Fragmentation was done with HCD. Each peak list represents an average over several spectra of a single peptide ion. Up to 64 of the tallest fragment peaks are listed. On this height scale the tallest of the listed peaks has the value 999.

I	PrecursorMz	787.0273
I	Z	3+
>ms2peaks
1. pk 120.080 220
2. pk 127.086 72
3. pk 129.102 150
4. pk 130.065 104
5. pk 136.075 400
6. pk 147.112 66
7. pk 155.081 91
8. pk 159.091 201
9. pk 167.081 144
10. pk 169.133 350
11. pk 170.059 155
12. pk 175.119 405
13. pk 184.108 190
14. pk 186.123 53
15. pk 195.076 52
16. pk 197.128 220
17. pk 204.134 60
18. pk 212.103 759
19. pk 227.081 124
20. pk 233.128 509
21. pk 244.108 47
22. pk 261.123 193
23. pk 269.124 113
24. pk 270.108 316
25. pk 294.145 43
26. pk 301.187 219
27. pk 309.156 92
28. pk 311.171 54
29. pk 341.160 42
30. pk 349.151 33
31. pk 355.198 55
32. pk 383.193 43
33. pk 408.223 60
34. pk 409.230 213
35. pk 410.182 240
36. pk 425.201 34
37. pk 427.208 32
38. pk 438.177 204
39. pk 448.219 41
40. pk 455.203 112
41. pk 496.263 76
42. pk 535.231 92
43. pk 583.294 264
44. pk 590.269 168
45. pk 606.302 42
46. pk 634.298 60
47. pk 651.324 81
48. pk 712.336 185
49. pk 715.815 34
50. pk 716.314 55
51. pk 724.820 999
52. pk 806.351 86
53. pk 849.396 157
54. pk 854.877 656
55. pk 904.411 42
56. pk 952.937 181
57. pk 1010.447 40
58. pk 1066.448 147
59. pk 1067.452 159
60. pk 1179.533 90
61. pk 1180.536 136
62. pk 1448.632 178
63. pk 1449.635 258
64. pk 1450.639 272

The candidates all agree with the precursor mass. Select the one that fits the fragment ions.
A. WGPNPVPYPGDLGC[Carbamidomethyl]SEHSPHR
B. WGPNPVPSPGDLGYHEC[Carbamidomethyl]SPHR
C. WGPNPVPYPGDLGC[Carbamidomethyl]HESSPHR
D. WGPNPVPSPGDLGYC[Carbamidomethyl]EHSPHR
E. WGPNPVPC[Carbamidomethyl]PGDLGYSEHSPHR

The answer is C, WGPNPVPYPGDLGC[Carbamidomethyl]HESSPHR. Matched fragment ions of the b and y series: 19 for A, 11 for B, 21 for C, 11 for D and 14 for E.

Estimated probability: 99%
Fragment assignments: 175.119 (y_1+) | 409.230 (y_3+) | 496.263 (y_4+) | 583.294 (y_5+) | 712.336 (y_6+) | 849.396 (y_7+) | 425.201 (y_7++) | 1066.448 (y_9+) | 1179.533 (y_10+) | 590.269 (y_10++) | 1448.632 (y_13+) | 724.820 (y_13++) | 806.351 (y_14++) | 854.877 (y_15++) | 904.411 (y_16++) | 952.937 (y_17++) | 244.108 (b_2+) | 341.160 (b_3+) | 455.203 (b_4+) | 651.324 (b_6+) | 1180.536 (b_11+) | 715.815 (y_13-H2O++) | 438.177 (b_4-NH3+) | 535.231 (b_5-NH3+) | 634.298 (b_6-NH3+) | 427.208 (a_4+) | 127.086 (internal-GP-CO) | 155.081 (internal-GP) | 169.133 (internal-PV-CO) | 184.108 (internal-PN-CO) | 197.128 (internal-PV) | 212.103 (internal-PN) | 233.128 (internal-PY-CO) | 261.123 (internal-PY) | 269.124 (internal-GPN) | 270.108 (internal-PGD) | 309.156 (internal-PNP) | 311.171 (internal-NPV) | 383.193 (internal-PGDL) | 408.223 (internal-PNPV) | 136.075 (imm(Y)) | 159.091 (imm(W)) | 716.314 (y_13-H2O++ isotope) | 1067.452 (y_9+ isotope) | 1449.635 (y_13+ isotope) | 1450.639 (y_13+ 2nd isotope)